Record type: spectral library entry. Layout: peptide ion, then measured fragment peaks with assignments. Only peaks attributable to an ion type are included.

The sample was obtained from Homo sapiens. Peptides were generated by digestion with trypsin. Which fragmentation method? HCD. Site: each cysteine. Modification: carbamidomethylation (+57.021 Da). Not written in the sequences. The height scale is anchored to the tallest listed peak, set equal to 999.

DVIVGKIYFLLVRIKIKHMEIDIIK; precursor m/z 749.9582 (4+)
129.103|448 (y1-H2O)
130.087|239 (y1-NH3)
147.113|441 (y1)
185.166|146 (internal VI-CO)
186.125|224 (internal GK)
187.109|834 (a2)
213.161|93 (internal VI)
215.104|981 (b2)
260.198|174 (y2)
285.193|94 (internal VGK)
328.188|992 (b3)
373.282|249 (y3)
398.278|130 (internal IVGK)
427.256|142 (b4)
499.773|540 (y8^2)
696.437|442 (y23^4)
696.688|593 (y23^4 M+1)
696.938|708 (y23^4 M+2)
721.207|78 (y24^4)
721.457|102 (y24^4 M+1)
721.704|119 (y24^4 M+2)
730.436|157 (y6)
745.706|97 (parent-NH3^4)
745.960|170 (parent-NH3^4 M+1)
746.205|174 (parent-NH3^4 M+2)
758.129|124 (y18^3)
795.825|220 (y19^3)
838.523|156 (y20^3)
857.529|817 (y21^3)
861.477|344 (y7)
875.522|260 (b22^3)
879.552|81 (b15^2)
890.554|520 (y22^3)
890.886|999 (y22^3 M+1)
913.219|246 (b23^3)
928.253|290 (y23^3)
950.906|138 (b24^3)
951.243|336 (b24^3 M+1)
998.537|243 (y8)
1000.151|152 (b17^2)
1055.158|109 (y17^2)
1136.689|242 (y18^2)
1193.241|121 (y19^2)
Posterior probability: 0.99

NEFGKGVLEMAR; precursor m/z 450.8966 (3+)
120.081|301 (F immonium)
129.102|857 (internal GV-CO)
157.096|39 (internal GV)
158.092|98 (y1-NH3)
175.118|467 (y1)
186.123|348 (internal GK)
215.138|121 (internal LE-CO)
216.097|403 (a2)
226.081|311 (b2-H2O)
229.129|107 (y2-NH3)
243.132|93 (internal LE)
244.092|177 (b2)
246.155|249 (y2)
314.115|44 (internal EMA-H2O)
332.124|38 (internal EMA)
333.191|52 (internal FGK)
342.212|45 (internal GKGV)
360.170|55 (y3-NH3)
377.195|846 (y3)
390.211|74 (internal FGKG)
391.160|56 (b3)
480.766|106 (y9^2)
488.227|227 (y4-H2O)
506.237|992 (y4)
554.301|121 (y10^2)
601.312|45 (y5-H2O)
619.321|731 (y5)
718.388|194 (y6)
775.410|999 (y7)
960.522|53 (y9)
Posterior probability: 0.99